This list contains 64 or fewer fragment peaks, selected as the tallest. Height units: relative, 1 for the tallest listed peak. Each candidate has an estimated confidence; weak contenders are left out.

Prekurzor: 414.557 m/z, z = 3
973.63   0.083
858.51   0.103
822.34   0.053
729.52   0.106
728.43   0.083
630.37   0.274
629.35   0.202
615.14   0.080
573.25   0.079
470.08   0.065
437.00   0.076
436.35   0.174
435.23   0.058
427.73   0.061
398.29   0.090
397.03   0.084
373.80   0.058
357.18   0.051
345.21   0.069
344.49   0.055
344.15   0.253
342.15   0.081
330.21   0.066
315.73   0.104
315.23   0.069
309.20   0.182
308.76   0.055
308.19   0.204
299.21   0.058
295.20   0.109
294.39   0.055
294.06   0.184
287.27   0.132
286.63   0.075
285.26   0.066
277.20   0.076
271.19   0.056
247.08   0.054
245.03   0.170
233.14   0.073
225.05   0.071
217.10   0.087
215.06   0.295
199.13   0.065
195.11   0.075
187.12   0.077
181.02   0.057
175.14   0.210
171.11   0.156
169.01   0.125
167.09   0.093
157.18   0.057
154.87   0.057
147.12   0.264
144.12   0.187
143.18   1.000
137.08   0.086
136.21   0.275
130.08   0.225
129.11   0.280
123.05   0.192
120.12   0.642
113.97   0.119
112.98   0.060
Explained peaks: 175.14 (y(1) +R) | 435.23 (y(3) +FL) | 629.35 (y(5) +GH) | 315.23 (y(5)++) | 728.43 (y(6) +V) | 171.11 (b(2) +GI) | 157.18 (y(1)-H2O) | 271.19 (y(2)-NH3) | 143.18 (a(2)) | 120.12 (immonium F)
Top candidate: GIVDEVGHFLR (very strong, 99%)
Chemical formula: C56H88N16O16
Theoretical neutral mass: 1240.6564 Da
Cleavages seen: 5 of 10
Species: Prymnesium parvum
Neutral mass: 1240.649 Da

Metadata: Sample organism: Prymnesium parvum. The sample: strain: 12B1; material: lyophilized cell pellet; extract: tryptic peptides (urea/SDS lysate). Protease used: trypsin. Mass spectrometer Orbitrap Fusion, fragmentation HCD. Fragment masses are of low resolution, good to about 0.5 m/z.